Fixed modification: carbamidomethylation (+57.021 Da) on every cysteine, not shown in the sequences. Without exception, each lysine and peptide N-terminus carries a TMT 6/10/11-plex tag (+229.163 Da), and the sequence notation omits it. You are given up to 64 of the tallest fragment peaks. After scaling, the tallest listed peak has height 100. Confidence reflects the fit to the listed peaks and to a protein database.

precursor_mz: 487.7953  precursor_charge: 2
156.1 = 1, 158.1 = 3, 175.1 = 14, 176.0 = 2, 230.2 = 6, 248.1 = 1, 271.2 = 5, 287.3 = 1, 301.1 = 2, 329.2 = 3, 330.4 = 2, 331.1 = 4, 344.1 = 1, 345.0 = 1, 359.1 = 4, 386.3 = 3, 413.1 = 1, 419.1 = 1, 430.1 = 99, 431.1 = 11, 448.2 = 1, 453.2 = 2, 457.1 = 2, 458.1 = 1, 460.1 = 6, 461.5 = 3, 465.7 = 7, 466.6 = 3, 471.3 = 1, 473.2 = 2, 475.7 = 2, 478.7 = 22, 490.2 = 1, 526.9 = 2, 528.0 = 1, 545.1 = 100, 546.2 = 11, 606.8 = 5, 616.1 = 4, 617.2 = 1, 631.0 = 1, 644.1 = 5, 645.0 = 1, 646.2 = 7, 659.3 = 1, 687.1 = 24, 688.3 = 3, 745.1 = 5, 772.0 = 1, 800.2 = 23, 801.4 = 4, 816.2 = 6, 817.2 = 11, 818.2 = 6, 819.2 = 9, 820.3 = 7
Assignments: 175.1 -> y1 | 331.1 -> b1 | 359.1 -> y3 | 430.1 -> y4 or b2 | 478.7 -> prec-H2O++ | 545.1 -> y5 or b3 | 616.1 -> b4 | 617.2 -> b4 M+1 | 644.1 -> y6 | 645.0 -> y6 M+1 | 687.1 -> b5 | 688.3 -> b5 M+1 | 800.2 -> b6 | 801.4 -> b6 M+1
Peptide call: TVDAAIR
Confidence: likely, 80%
Other contenders: VDTAALR - long shot, 10%
Another sequence also explains some of the peaks.
Measured neutral mass: 973.576 Da

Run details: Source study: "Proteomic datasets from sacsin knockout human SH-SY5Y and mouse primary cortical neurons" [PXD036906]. This one is from Mus musculus. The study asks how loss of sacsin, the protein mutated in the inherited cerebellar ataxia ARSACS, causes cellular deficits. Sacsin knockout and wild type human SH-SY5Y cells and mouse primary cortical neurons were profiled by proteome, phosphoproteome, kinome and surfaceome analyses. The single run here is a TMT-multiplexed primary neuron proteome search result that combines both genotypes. The enzyme used for digestion was trypsin. Fragmentation used: CID. Fragment masses are of low resolution, good to about 0.5 m/z.